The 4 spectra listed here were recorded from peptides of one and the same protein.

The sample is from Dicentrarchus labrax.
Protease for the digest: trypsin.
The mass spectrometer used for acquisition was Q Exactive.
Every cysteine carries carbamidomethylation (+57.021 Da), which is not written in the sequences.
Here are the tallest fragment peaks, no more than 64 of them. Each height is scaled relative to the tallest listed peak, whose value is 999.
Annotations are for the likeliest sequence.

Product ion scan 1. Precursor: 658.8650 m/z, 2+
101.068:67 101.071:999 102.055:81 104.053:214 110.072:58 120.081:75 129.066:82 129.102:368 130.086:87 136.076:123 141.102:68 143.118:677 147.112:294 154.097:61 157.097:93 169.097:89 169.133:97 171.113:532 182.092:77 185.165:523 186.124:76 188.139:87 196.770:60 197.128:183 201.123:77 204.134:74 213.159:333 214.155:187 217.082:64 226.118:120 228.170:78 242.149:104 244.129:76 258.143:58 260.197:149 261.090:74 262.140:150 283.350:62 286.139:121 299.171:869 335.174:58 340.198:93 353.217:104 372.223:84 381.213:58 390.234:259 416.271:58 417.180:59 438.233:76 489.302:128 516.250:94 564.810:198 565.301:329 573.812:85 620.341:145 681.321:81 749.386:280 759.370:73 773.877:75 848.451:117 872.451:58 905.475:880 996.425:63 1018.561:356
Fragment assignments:
mz,ion
147.112,y1
262.140,y2
390.234,y3
489.302,y4
620.341,y5
749.386,y6
848.451,y7
905.475,y8
1018.561,y9
573.812,y10++
171.113,b2
299.171,b3
129.102,y1-H2O
130.086,y1-NH3
244.129,y2-H2O
372.223,y3-H2O
564.810,y10-H2O++
565.301,y10-NH3++
143.118,a2
157.097,int(GV)
214.155,int(LQ-CO)
228.170,int(VK)
242.149,int(LQ)
261.090,int(EM)
286.139,int(GVE)
417.180,int(GVEM)
101.071,imm(Q)
102.055,imm(E)
104.053,imm(M)
Suggested sequence: GLQIGVEMVKDK (very high)

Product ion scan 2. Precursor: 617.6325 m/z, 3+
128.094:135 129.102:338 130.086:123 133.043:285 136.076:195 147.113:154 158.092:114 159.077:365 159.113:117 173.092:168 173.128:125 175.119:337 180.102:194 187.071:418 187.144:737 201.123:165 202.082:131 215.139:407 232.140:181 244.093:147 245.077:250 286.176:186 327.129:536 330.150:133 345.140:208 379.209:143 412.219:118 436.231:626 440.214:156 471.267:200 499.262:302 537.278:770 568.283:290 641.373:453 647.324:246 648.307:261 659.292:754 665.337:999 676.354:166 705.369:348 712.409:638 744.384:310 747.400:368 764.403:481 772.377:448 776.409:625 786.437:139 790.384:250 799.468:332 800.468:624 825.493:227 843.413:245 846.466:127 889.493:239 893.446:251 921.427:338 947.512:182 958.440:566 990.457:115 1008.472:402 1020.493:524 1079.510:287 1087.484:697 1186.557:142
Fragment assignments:
mz,ion
175.119,y1
232.140,y2
379.209,y3
436.231,y4
537.278,y5
665.337,y6
764.403,y7
893.446,y8
1008.472,y9
1079.510,y10
499.262,b5
659.292,b6
330.150,b6++
772.377,b7
843.413,b8
958.440,b9
1087.484,b10
1186.557,b11
158.092,y1-NH3
647.324,y6-H2O
648.307,y6-NH3
990.457,y9-H2O
471.267,a5
744.384,a7
159.077,int(TG)
187.071,int(AD)
245.077,int(DE)
133.043,imm(C(cam))
Suggested sequence: ERGGVCIADEVQTGFGR (very high)

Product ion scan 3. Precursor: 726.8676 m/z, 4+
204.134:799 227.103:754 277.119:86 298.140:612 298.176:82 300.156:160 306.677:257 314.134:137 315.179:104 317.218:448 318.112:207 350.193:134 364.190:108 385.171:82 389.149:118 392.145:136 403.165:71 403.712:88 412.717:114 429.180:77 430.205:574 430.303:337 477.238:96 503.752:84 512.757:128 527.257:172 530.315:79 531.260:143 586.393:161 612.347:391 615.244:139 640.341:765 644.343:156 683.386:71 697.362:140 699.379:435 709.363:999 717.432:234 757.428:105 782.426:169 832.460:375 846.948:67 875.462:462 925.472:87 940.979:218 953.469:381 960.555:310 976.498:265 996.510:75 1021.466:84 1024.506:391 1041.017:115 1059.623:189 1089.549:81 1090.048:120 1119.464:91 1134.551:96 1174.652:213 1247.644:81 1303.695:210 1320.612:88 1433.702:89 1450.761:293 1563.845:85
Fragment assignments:
mz,ion
204.134,y2
317.218,y3
430.303,y4
586.393,y6
717.432,y7
832.460,y8
960.555,y9
1059.623,y10
530.315,y10++
1174.652,y11
1303.695,y12
1450.761,y13
1563.845,y14
782.426,y14++
846.948,y15++
875.462,y16++
940.979,y17++
976.498,y18++
1041.017,y19++
1089.549,y20++
315.179,b3
430.205,b4
527.257,b5
640.341,b6
364.190,b7++
412.717,b8++
953.469,b9
477.238,b9++
1024.506,b10
512.757,b10++
709.363,b7-H2O
403.712,b8-H2O++
503.752,b10-H2O++
612.347,a6
925.472,a9
996.510,a10
227.103,int(PE)
277.119,int(FE)
298.140,int(PEA)
298.176,int(PLS)
300.156,int(GEI)
314.134,int(SPE)
318.112,int(MGE)
385.171,int(SPEA)
389.149,int(EAMG)
392.145,int(FED)
403.165,int(DMGV)
429.180,int(PEAM)
615.244,int(PEAMGE)
1090.048,y20++ M+1
Suggested sequence: ASRDPLSPEAMGEIFEDVKDMGVLIGK (very high)

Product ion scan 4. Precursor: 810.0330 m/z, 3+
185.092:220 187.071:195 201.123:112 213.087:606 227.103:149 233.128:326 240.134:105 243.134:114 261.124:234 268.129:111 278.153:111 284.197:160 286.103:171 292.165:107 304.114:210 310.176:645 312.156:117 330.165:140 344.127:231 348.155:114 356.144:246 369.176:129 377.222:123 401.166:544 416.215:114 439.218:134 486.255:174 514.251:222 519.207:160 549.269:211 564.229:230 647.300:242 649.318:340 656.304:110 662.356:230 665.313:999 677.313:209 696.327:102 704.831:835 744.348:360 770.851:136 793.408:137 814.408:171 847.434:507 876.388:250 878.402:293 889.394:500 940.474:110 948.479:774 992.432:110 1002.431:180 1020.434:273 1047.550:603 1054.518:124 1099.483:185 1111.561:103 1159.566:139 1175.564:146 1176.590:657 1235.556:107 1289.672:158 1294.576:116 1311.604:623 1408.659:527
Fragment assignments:
mz,ion
310.176,y2
439.218,y3
665.313,y5
793.408,y6
940.474,y7
1054.518,y8
1311.604,y10
656.304,y10++
1408.659,y11
704.831,y11++
876.388,y14++
261.124,b2
348.155,b3
564.229,b5
677.313,b6
889.394,b8
1020.434,b9
292.165,y2-H2O
647.300,y5-H2O
1294.576,y10-NH3
1002.431,b9-H2O
1099.483,b10-H2O
233.128,a2
649.318,a6
992.432,a9
185.092,int(PS)
213.087,int(PD)
227.103,int(PE)
286.103,int(STD-H2O)
304.114,int(STD)
312.156,int(TDL-H2O)
330.165,int(TDL)
344.127,int(PDM)
356.144,int(PEE)
401.166,int(PSTD)
514.251,int(PSTDL)
519.207,int(PEEY)
744.348,int(PPCNFK)
Suggested sequence: YPSTDLPDMPPCNFKPEEYK (very high)

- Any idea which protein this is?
  Alanine--glyoxylate aminotransferase 2, mitochondrial (LOC127370292, A0A8C4HAX1).

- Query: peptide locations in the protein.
  YPSTDLPDMPPCNFKPEEYK (43-62), ERGGVCIADEVQTGFGR (317-333), GLQIGVEMVKDK (439-450), ASRDPLSPEAMGEIFEDVKDMGVLIGK (451-477).

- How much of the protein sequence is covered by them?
  covered=76; length=516 residues; coverage=15%